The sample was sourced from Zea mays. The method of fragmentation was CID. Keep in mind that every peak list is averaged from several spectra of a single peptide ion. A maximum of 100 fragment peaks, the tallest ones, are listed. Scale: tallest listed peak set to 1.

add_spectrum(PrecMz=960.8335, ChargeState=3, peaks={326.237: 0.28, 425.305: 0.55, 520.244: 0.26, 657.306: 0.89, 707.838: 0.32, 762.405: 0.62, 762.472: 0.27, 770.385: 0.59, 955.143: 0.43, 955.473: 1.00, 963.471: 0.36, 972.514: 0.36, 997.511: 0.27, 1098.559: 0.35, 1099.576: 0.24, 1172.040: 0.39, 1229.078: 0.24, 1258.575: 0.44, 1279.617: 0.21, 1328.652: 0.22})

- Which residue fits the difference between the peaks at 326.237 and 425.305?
  Peak-to-peak difference 99.068; matches valine (V), residue mass 99.068.

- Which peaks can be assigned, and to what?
  520.244 [y4], 657.306 [y5], 770.385 [y6], 997.511 [y8], 1098.559 [y9], 1258.575 [y10], 707.838 [y12²⁺], 1172.040 [y20²⁺], 326.237 [b3], 425.305 [b4], 762.472 [b7], 762.405 [b14²⁺], 955.143 [precursor-NH3³⁺], 955.473 [precursor-NH3³⁺+i], 1099.576 [y9+i]

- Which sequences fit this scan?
  ILVVISHSQDFLNGVC[Carbamidomethyl]TNIIHMQNK
Conf.: 99%
Alternatives: none found

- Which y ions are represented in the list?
  y4, y5, y6, y8, y9, y10, y12 and y20.

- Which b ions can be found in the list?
  b3, b4, b7 and b14.

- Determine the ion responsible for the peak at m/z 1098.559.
  The ion at m/z 1098.559 is y9, corresponding to the last 9 residues (TNIIHMQNK), charge 1+.